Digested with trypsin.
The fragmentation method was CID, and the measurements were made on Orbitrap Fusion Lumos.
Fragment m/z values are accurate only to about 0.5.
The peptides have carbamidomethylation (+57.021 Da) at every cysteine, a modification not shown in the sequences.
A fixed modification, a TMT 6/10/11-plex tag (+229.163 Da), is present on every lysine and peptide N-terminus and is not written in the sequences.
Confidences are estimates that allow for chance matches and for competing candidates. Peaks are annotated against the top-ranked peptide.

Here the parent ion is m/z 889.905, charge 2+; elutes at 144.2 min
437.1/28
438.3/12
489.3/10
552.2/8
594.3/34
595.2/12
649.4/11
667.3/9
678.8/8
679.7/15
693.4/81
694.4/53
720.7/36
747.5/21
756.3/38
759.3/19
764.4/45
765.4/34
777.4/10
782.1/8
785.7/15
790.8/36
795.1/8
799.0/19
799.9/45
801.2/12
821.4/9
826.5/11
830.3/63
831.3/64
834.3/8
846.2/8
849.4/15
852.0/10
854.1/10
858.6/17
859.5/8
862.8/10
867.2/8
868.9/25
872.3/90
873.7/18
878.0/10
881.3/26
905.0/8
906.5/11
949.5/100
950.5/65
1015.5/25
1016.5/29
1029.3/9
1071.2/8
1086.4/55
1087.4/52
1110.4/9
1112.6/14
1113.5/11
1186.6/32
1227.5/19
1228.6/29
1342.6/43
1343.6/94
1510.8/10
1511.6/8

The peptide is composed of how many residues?
It contains 14 residues.

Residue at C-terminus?
Tyrosine, Y.

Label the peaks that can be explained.
- y4, 437.1
- y5, 552.2
- y6, 667.3
- y7, 830.3
- y9, 1015.5
- y10, 1086.4
- b3, 594.3
- b4, 693.4
- b5, 764.4
- b6, 821.4
- b7, 949.5
- b8, 1112.6
- b9, 1227.5
- b10, 1342.6
- b12, 1510.8
- b3+i, 595.2
- b7+i, 950.5
- b8+i, 1113.5
- b12+i, 1511.6

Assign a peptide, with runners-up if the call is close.
NSYVAGQYDDPASY
Est. probability: 99%

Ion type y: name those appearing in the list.
y4, y5, y6, y7, y9 and y10.

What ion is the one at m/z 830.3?
m/z 830.3 is assigned as y7, that is, the last 7 residues (YDDPASY), charge 1+.

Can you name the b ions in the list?
b3, b4, b5, b6, b7, b8, b9, b10 and b12.

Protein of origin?
Glucose-6-phosphate 1-dehydrogenase (G6pdx, P05370), residues 105 to 118.